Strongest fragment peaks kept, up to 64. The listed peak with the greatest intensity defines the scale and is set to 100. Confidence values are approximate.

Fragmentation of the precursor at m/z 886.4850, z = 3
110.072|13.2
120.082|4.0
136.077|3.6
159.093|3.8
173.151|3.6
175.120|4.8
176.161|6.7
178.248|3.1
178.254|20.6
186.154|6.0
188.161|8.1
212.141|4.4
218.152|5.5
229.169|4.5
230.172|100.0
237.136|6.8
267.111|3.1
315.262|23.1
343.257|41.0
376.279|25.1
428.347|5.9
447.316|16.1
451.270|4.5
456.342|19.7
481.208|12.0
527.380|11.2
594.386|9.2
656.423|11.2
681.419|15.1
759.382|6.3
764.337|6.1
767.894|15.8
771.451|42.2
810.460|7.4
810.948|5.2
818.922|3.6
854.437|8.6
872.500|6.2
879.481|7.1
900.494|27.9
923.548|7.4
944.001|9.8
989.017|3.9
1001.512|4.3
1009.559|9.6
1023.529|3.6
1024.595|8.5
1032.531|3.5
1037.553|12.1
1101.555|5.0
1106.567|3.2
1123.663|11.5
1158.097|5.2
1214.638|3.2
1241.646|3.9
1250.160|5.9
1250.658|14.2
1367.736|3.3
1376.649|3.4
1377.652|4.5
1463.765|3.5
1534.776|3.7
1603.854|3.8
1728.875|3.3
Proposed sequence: [+229.1629]-LIAEDEHPREDVTLESFAK[+229.1629]
Chance of being right: 99%
Modified residues: a TMT 6/10/11-plex tag on the N-terminus and a TMT 6/10/11-plex tag on K19
Cleavages seen: 16 of 18
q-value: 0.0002
Protein: Acetyl-CoA acetyltransferase (Dhaf_3545, B8FQA2)
Protein positions: 212-230
Species: Desulfitobacterium hafniense
Identified fragments: 110.07 immonium H | 120.08 immonium F | 230.17 intact tag | 267.11 int(EH) | 315.26 a1 | 343.26 b1 | 376.28 y1 | 428.35 a2 | 447.32 y2 | 456.34 b2 | 527.38 b3 | 594.39 y3 | 656.42 b4 | 681.42 y4 | 759.38 b11-NH3(2+) | 767.89 b11(2+) | 771.45 b5 | 810.46 y5 | 810.95 y12(2+) | 872.50 a6 | 879.48 y13(2+) | 900.49 b6 | 923.55 y6 | 944.00 y14(2+) | 989.02 b15(2+) | 1001.51 y15(2+) | 1009.56 a7 | 1023.53 b16-H2O(2+) | 1024.60 y7 | 1032.53 b16(2+) | 1037.55 b7 | 1101.56 y17(2+) | 1123.66 y8 | 1158.10 y18(2+) | 1367.74 y10 | 1534.78 b11 | 1603.85 y12-NH3

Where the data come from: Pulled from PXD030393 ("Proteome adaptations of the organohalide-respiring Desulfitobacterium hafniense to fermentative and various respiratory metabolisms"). In terms of species, the sample is from Desulfitobacterium hafniense DCB-2. Sample details: strain: DCB-2; material: cells; extract: OFF-Gel peptide fraction; fraction: 01. Proteins were proteolysed with trypsin. Tandem mass spectra were obtained on Orbitrap Fusion Lumos by means of HCD fragmentation.